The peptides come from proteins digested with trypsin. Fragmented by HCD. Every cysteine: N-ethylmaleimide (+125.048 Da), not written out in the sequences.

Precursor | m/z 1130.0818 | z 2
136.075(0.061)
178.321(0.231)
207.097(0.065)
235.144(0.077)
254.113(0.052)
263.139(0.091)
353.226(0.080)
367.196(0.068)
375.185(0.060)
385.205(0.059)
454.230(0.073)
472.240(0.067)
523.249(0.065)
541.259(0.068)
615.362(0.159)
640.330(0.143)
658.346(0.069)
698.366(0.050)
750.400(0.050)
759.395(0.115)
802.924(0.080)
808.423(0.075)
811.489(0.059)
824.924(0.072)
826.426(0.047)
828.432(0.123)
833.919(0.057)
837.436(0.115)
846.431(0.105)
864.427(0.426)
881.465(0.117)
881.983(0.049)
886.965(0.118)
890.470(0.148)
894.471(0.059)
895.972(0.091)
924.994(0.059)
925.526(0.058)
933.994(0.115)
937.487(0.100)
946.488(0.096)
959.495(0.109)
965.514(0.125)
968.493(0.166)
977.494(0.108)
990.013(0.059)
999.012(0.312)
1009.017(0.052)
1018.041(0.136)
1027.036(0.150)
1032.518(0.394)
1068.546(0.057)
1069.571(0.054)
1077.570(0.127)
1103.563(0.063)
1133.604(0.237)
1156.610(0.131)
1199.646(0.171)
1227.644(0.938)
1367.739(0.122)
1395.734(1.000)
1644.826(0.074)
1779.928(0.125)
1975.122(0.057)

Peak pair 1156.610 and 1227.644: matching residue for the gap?
The gap amounts to 71.034; the matching residue is alanine (A) at residue mass 71.037.

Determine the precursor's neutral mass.
Neutral mass = 2 × (m/z − 1.00728) = 2258.149 Da.

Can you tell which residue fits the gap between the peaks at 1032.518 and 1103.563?
Observed difference: 71.045. Matching residue: alanine (A). Residue mass: 71.037.

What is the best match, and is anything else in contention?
{"YVPVRPVNSGSAPAPSSLSSVTS": "99%"}

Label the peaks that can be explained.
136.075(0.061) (immonium Y)
178.321(0.231) (?)
207.097(0.065) (y2)
235.144(0.077) (a2)
254.113(0.052) (?)
263.139(0.091) (b2)
353.226(0.080) (PVR internal)
367.196(0.068) (?)
375.185(0.060) (y4-H2O)
385.205(0.059) (PSSL internal)
454.230(0.073) (?)
472.240(0.067) (PSSLS internal)
523.249(0.065) (?)
541.259(0.068) (?)
615.362(0.159) (b5)
640.330(0.143) (?)
658.346(0.069) (?)
698.366(0.050) (b14 2+)
750.400(0.050) (?)
759.395(0.115) (?)
802.924(0.080) (?)
808.423(0.075) (?)
811.489(0.059) (b7)
824.924(0.072) (b17-H2O 2+)
826.426(0.047) (?)
828.432(0.123) (?)
833.919(0.057) (b17 2+)
837.436(0.115) (?)
846.431(0.105) (y9-H2O)
864.427(0.426) (y9)
881.465(0.117) (b18-H2O 2+)
881.983(0.049) (?)
886.965(0.118) (?)
890.470(0.148) (b18 2+)
894.471(0.059) (?)
895.972(0.091) (?)
924.994(0.059) (b19-H2O 2+)
925.526(0.058) (b8)
933.994(0.115) (b19 2+)
937.487(0.100) (?)
946.488(0.096) (?)
959.495(0.109) (?)
965.514(0.125) (?)
968.493(0.166) (b20-H2O 2+)
977.494(0.108) (b20 2+)
990.013(0.059) (y21-H2O 2+)
999.012(0.312) (y21 2+)
1009.017(0.052) (?)
1018.041(0.136) (b21-H2O 2+)
1027.036(0.150) (b21 2+)
1032.518(0.394) (y11)
1068.546(0.057) (b22-H2O 2+)
1069.571(0.054) (b10)
1077.570(0.127) (b22 2+)
1103.563(0.063) (y12)
1133.604(0.237) (?)
1156.610(0.131) (b11)
1199.646(0.171) (a12)
1227.644(0.938) (b12)
1367.739(0.122) (a14)
1395.734(1.000) (b14)
1644.826(0.074) (y18)
1779.928(0.125) (b18)
1975.122(0.057) (?)

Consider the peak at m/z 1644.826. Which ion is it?
Peak m/z 1644.826 -> y18: the last 18 residues (PVNSGSAPAPSSLSSVTS), charge 1+.